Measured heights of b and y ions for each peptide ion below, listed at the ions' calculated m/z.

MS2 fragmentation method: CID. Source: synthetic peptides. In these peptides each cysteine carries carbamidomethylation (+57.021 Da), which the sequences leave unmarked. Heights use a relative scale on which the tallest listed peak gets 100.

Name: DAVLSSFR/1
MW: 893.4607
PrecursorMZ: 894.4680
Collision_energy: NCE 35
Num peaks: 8
286.140 2 b3
399.224 1 b4
409.219 1 y3
486.256 1 b5
496.251 2 y4
609.336 2 y5
708.404 3 y6
779.441 100 y7

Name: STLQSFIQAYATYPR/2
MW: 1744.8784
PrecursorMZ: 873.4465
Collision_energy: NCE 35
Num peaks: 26
272.172 24 y2
430.230 5 b4
435.235 61 y3
485.243 1 y8(2+)
517.262 3 b5
536.283 52 y4
607.320 100 y5
664.330 15 b6
722.865 15 y12(2+)
770.383 71 y6
777.414 23 b7
779.407 17 y13(2+)
829.930 2 y14(2+)
841.420 50 y7
905.473 12 b8
969.479 79 y8
976.510 35 b9
1082.563 64 y9
1139.573 50 b10
1210.610 25 b11
1229.631 22 y10
1311.658 46 b12
1316.663 31 y11
1444.722 3 y12
1474.721 23 b13
1571.774 2 b14

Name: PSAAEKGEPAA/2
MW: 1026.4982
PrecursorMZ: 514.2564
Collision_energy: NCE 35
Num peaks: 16
185.092 10 b2
256.129 8 b3
258.145 27 y3
327.166 5 b4
434.214 18 b9(2+)
444.209 5 y5
456.209 100 b5
465.730 77 y10(2+)
469.733 65 b10(2+)
572.304 10 y6
584.304 10 b6
701.346 12 y7
770.368 45 b8
772.384 20 y8
843.421 27 y9
930.453 18 y10

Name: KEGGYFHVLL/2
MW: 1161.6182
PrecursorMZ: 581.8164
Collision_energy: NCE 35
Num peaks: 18
245.186 9 y2
258.145 1 b2
344.254 2 y3
372.188 1 b4
396.226 6 y6(2+)
410.193 45 b7(2+)
453.248 3 y8(2+)
459.727 78 b8(2+)
481.313 4 y4
516.269 100 b9(2+)
535.251 4 b5
628.382 4 y5
682.320 6 b6
791.445 3 y6
819.378 20 b7
905.488 5 y8
918.447 21 b8
1034.531 9 y9

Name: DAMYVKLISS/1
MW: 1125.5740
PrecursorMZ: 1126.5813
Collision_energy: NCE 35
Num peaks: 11
481.175 8 b4
547.345 6 y5
580.244 21 b5
646.413 2 y6
708.339 5 b6
809.477 4 y7
821.423 51 b7
934.507 100 b8
940.517 2 y8
1011.554 8 y9
1021.539 37 b9

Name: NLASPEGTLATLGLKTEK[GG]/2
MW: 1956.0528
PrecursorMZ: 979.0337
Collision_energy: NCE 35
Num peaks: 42
299.171 5 b3
386.203 10 b4
390.198 3 y2
483.256 1 b5
491.246 18 y3
537.811 1 y9(2+)
594.353 2 y10(2+)
612.299 3 b6
619.341 31 y4
644.877 2 y11(2+)
669.320 2 b7
673.388 1 y12(2+)
732.425 13 y5
733.914 3 b15(2+)
737.909 3 y13(2+)
770.368 4 b8
784.438 3 b16(2+)
786.436 100 y14(2+)
789.446 72 y6
829.952 60 y15(2+)
848.959 4 b17(2+)
865.470 49 y16(2+)
883.452 5 b9
902.531 29 y7
922.012 42 y17(2+)
954.489 8 b10
1003.578 40 y8
1055.537 4 b11
1074.615 35 y9
1168.621 16 b12
1187.699 21 y10
1225.642 4 b13
1288.747 8 y11
1338.726 9 b14
1345.769 24 y12
1466.821 6 b15
1474.811 3 y13
1567.869 5 b16
1571.864 65 y14
1658.896 20 y15
1696.912 18 b17
1729.933 5 y16

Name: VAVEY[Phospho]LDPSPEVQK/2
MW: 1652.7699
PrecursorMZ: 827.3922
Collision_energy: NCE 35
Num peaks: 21
275.171 1 y2
374.240 3 y3
399.224 2 b4
600.335 18 y5
642.253 12 b5
687.367 10 y6
692.805 8 y11(2+)
742.339 23 y12(2+)
755.338 19 b6
777.858 11 y13(2+)
784.420 100 y7
870.365 52 b7
899.447 36 y8
967.417 2 b8
1012.531 20 y9
1054.449 7 b9
1255.561 8 y10
1280.545 3 b11
1379.613 5 b12
1384.603 5 y11
1507.672 3 b13

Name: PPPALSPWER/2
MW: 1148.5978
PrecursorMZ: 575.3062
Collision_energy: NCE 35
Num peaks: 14
195.113 2 b2
363.203 1 b4
476.287 3 b5
478.253 27 y8(2+)
490.241 2 y3
526.780 100 y9(2+)
563.319 5 b6
587.294 7 y4
674.326 9 y5
787.410 9 y6
858.447 3 y7
955.500 29 y8
975.493 2 b9
1052.552 3 y9

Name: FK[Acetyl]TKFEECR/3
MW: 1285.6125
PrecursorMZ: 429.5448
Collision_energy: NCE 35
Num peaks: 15
175.119 2 y1
274.166 1 b4(2+)
318.181 19 b2
335.150 10 y2
347.700 4 b5(2+)
370.655 7 y5(2+)
412.221 3 b6(2+)
419.229 5 b3
464.192 15 y3
476.742 4 b7(2+)
485.227 100 y7(2+)
547.324 1 b4
570.279 30 y8(2+)
593.235 12 y4
740.303 15 y5

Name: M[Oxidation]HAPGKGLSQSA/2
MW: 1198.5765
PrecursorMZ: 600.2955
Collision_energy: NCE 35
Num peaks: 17
285.102 27 b2
319.658 1 b6(2+)
356.139 41 b3
374.203 2 y8(2+)
392.178 1 y4
512.256 15 b10(2+)
526.778 2 y11(2+)
555.772 15 b11(2+)
562.283 4 y6
638.308 2 b6
690.378 2 y7
747.400 3 y8
808.413 9 b8
844.452 100 y9
895.445 3 b9
915.489 42 y10
1023.504 1 b10

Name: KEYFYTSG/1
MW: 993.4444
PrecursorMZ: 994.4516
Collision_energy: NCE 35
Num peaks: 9
421.208 28 b3
427.182 3 y4
568.277 38 b4
574.251 5 y5
731.340 100 b5
737.314 10 y6
832.388 84 b6
866.357 6 y7
919.420 79 b7

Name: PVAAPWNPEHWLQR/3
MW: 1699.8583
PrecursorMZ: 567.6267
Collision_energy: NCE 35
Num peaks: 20
197.128 10 b2
268.166 9 b3
339.203 8 b4
370.204 3 y5(2+)
416.262 2 y3
436.255 1 b5
483.251 10 y7(2+)
540.273 4 y8(2+)
550.270 3 b10(2+)
602.341 5 y4
633.312 2 y9(2+)
681.839 80 y10(2+)
717.357 24 y11(2+)
736.378 3 b7
739.400 4 y5
752.876 100 y12(2+)
763.881 1 b13(2+)
802.410 18 y13(2+)
965.495 7 y7
1079.538 2 y8

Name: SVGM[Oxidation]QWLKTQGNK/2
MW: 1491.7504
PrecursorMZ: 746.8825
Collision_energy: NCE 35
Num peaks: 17
318.177 11 y3
446.236 11 y4
547.283 50 y5
625.322 11 y10(2+)
653.832 100 y11(2+)
675.378 44 y6
703.366 11 y12(2+)
705.302 6 b6
788.462 33 y7
818.387 11 b7
946.482 6 b8
974.542 39 y8
1047.529 11 b9
1102.600 17 y9
1175.588 11 b10
1306.657 6 y11
1346.652 6 b12